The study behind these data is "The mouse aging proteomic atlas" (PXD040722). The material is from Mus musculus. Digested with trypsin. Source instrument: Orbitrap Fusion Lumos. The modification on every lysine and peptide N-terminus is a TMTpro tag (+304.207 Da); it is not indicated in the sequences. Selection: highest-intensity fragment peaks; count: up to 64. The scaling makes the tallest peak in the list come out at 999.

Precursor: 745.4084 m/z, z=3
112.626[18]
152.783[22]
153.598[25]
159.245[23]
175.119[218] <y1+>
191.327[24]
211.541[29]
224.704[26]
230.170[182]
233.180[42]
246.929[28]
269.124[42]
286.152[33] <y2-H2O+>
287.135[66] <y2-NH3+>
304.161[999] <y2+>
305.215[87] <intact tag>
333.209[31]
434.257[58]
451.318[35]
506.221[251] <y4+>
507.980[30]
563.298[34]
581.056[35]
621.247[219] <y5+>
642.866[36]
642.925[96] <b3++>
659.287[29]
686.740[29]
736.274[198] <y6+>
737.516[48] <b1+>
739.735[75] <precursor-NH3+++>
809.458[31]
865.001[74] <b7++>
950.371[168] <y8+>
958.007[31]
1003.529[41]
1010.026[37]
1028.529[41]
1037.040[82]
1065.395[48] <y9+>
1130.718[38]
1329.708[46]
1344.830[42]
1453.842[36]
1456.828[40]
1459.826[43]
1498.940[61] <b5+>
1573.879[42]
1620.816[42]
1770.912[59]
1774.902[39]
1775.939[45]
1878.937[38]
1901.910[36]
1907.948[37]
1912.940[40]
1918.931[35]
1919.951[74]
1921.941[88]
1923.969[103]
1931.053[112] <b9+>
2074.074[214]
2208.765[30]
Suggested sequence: KKDVDDDSDER (confidence 99%)
Modifications: only the fixed ones; Formula: C75[13C]21H159N19[15N]6O34; Calculated mass: 2233.2008 Da; Share of listed intensity explained: 55%; Species: Mus musculus; Measured neutral mass: 2233.203 Da; Stretches of unproven order: V4-D5, S8-D9